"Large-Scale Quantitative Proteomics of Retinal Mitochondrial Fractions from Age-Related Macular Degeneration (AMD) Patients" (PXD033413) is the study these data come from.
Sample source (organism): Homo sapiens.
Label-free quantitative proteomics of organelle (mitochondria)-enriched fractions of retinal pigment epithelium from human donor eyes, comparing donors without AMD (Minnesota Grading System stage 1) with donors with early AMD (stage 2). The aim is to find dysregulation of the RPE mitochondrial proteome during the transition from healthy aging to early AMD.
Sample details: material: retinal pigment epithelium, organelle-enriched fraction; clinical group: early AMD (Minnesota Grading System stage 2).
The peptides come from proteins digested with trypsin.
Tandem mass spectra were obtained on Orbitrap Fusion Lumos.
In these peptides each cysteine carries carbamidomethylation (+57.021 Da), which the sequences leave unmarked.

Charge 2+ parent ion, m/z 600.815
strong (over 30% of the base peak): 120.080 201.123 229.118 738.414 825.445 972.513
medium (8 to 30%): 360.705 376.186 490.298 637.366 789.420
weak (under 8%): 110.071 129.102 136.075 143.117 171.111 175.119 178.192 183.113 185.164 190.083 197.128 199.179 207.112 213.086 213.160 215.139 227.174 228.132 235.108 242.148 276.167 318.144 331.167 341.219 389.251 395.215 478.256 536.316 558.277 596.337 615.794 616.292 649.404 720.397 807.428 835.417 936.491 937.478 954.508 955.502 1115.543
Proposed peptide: DLFSTFTITR (secure, 99%)
Modifications: none
Monoisotopic mass: 1199.6186 Da
Bond coverage: 8 of 9
From protein: Lysosomal alpha-mannosidase (MAN2B1, O00754)
Measured neutral mass: 1199.615 Da
Peak annotations: y1 (175.119); y2 (276.167); y3 (389.251); y4 (490.298); y5 (637.366); y6 (738.414); y7 (825.445); y8 (972.513); b2 (229.118); b3 (376.186); y6-18 (720.397); y6-18^2+ (360.705); y7-18 (807.428); y8-18 (954.508); a2 (201.123); int TI-18 (197.128); int FS-28 (207.112); int TI (215.139); int FS (235.108); imm. F (120.080)